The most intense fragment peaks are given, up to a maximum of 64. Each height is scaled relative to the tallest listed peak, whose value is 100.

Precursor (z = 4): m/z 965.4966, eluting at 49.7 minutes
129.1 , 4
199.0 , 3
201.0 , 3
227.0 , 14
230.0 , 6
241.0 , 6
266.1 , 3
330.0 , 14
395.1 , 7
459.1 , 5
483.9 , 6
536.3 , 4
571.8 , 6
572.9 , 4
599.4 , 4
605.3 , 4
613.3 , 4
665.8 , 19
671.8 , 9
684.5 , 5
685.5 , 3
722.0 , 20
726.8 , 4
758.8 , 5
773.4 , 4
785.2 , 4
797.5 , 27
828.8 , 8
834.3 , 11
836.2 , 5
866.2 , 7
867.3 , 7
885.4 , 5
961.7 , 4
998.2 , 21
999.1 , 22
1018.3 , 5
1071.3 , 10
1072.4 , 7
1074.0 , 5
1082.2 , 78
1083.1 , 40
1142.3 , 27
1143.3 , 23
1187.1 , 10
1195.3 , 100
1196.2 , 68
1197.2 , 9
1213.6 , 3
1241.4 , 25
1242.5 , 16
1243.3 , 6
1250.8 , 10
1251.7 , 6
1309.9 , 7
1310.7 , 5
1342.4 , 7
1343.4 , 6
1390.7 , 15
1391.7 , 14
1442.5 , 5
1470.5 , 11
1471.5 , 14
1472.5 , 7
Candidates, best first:
#1 (ac)-SEAEPRETEAVTQPEPAPEIHKPDIVPPRNQINK (probable, 90%)
Chemical formula: C167H268N48O57
Error: +0.6 ppm
Matched intensity: 54%
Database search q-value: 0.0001
Species: Xenopus laevis
Precursor neutral mass: 3857.957 Da
Order not fixed by the main ion series: S1-A3, P5-E9, P14-E15, P16-A17, P18-K22, P23-K34
Ion assignments:
  1390.7 y12
  998.2 y17²⁺
  665.8 y17³⁺
  1082.2 y19²⁺
  722.0 y19³⁺
  1195.3 y21²⁺
  330.0 b3
  459.1 b4
  1071.3 b9
  536.3 b9²⁺
  1142.3 b10
  571.8 b10²⁺
  1241.4 b11
  1342.4 b12
  671.8 b12²⁺
  1470.5 b13
  241.0 b2-H2O
  1072.4 b9 isotope
  1143.3 b10 isotope
  1242.5 b11 isotope
  1343.4 b12 isotope
  1391.7 y12 isotope

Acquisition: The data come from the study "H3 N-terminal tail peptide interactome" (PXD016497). The biological material was derived from Xenopus laevis. Conditions of this sample: material: egg extract; extract: biotinylated H3.3 N-terminal tail peptide pull-down, streptavidin beads. Enzyme used for proteolysis: trypsin. Peptides were fragmented with HCD and the spectra were recorded on Orbitrap Fusion. Fragment tolerance: 0.5 m/z.